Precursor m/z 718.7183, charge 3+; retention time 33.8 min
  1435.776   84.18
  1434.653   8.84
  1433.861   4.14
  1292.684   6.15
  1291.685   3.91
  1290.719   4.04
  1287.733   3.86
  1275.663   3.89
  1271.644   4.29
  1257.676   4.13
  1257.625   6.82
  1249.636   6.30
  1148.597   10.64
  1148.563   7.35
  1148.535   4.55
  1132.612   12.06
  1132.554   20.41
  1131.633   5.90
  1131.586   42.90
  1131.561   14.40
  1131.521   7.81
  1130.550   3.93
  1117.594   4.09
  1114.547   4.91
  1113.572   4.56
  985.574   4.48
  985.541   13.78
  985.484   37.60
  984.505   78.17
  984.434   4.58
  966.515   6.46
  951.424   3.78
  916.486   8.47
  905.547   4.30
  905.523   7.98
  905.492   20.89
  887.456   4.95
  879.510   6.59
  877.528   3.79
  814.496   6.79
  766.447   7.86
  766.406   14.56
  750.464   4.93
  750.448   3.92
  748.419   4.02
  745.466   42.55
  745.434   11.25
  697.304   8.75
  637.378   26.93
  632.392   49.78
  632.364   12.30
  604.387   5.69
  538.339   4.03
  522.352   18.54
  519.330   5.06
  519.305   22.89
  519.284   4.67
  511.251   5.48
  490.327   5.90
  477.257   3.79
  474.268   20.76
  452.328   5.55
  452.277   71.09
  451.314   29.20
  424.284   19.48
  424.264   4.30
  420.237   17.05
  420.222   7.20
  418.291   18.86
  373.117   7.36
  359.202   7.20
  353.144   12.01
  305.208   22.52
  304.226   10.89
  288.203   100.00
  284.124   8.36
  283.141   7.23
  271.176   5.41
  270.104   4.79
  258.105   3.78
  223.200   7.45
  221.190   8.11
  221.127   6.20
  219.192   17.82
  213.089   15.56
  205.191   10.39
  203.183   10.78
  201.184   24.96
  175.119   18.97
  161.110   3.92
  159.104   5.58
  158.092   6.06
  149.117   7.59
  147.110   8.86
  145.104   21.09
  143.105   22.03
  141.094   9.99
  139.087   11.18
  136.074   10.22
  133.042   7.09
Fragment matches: y1 +K[iTRAQ8plex] (451.31); y2 +A (522.35); y3 +D (637.38); y4 +E (766.41); y5 +L (879.51); y7^2+ +AS (519.28); y9 +PD (1249.64); b1 +[iTRAQ8plex]-D (420.24); b2 +V (519.31); b3 +L (632.39); b4 +I (745.47); b5 +C[Carbamidomethyl] (905.49); b7 +PD (1117.59); b9 +AS (1275.66); y4-H2O (748.42); b9-H2O (1257.63); a3 (604.39); imm. C(cam) (133.04); tag ion (305.21)
Best candidate: [iTRAQ8plex]-DVLIC[Carbamidomethyl]PDASLEDAK[iTRAQ8plex] (very strong, 99%)
PTMs: an iTRAQ 8-plex tag on the N-terminus, carbamidomethylation on C5 and an iTRAQ 8-plex tag on K14
Calculated monoisotopic mass: 2153.1499 Da
Error: -7.8 ppm
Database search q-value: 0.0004
Source protein: DJ-1/PfpI domain-containing protein (PARK7, A0ABI7ZWL6)
Location: 49-62
Observed mass: 2153.133 Da
Residues the ladder does not order: P6-D7, A8-S9

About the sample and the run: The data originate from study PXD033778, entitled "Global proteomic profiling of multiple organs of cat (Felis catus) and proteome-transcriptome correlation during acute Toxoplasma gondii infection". Species sampled: Felis catus. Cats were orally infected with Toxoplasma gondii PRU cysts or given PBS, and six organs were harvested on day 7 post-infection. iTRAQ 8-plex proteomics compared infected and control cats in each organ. Recorded for this sample: time: 7 days post-infection. The protease here was trypsin. Which instrument? TripleTOF 5600.